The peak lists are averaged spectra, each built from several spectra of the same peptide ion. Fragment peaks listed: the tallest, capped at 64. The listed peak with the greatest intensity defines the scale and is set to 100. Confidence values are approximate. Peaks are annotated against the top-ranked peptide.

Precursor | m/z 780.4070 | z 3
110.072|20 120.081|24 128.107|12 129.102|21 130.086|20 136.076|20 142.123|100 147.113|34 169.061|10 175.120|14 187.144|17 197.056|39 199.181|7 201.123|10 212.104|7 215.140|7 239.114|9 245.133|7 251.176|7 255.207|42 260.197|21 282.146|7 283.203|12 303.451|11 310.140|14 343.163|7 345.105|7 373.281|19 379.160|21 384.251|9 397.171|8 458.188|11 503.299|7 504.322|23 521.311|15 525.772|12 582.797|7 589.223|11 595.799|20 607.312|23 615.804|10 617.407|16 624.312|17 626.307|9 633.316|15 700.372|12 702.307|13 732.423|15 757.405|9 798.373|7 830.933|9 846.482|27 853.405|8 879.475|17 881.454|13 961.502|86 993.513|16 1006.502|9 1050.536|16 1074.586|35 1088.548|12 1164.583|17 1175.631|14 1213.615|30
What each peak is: 110.072: Imm-H; 120.081: Imm-F; 129.102: y1-H2O; 130.086: y1-NH3; 142.123: a1; 147.113: y1; 187.144: y3²⁺; 212.104: internal PN; 215.140: internal IT; 239.114: internal TH; 245.133: internal IM; 255.207: a2; 260.197: y2; 283.203: b2; 343.163: internal LDN; 345.105: internal DND; 373.281: y3; 384.251: b3; 458.188: internal LDND; 503.299: b4-H2O; 504.322: y4; 521.311: b4; 525.772: b9²⁺; 582.797: b10²⁺; 617.407: y5; 624.312: b11-H2O²⁺; 633.316: b11²⁺; 846.482: y7; 853.405: b15-NH3²⁺; 879.475: b7; 961.502: y8; 993.513: b8; 1050.536: b9; 1074.586: y9; 1088.548: b19-NH3²⁺; 1164.583: b10; 1175.631: y10
Best hit: [Propionyl]-IITHPNFNGNTLDNDIMLIK [0.99]
Chemical formula: C104H167N27O32S
Theoretical neutral mass: 2338.1991 Da

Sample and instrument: In terms of species, the sample is from Escherichia coli. Fragmentation technique: HCD.